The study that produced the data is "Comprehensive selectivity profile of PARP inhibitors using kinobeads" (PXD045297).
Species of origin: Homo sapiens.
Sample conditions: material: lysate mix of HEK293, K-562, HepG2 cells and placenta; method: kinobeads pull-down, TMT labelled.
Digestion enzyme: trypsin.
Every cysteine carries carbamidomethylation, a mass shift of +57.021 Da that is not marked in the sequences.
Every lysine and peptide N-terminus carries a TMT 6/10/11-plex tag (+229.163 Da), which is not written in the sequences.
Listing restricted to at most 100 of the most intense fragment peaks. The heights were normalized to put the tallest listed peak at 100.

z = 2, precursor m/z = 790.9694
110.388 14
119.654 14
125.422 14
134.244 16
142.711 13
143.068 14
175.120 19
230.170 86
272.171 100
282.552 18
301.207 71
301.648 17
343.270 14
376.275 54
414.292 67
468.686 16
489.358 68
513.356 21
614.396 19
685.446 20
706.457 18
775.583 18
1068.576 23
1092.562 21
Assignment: ALVTAYEDIK
Probability correct: 0.99
Next best: none
Modified residues: only the fixed ones | Molecular formula: C67[13C]8H123N13[15N]2O21 | Precursor mass error: +1.0 ppm | Protein match: 5-azacytidine-induced protein 2 (AZI2, Q9H6S1) | Position in protein: 40-49 | Precursor neutral mass: 1579.924 Da | Residues the ladder does not order: Y6-D8
What each peak is: 230.17 [intact tag], 301.21 [b1], 376.28 [y1], 414.29 [b2], 489.36 [y2], 513.36 [b3], 614.40 [b4], 685.45 [b5], 1068.58 [y7], 1092.56 [b8]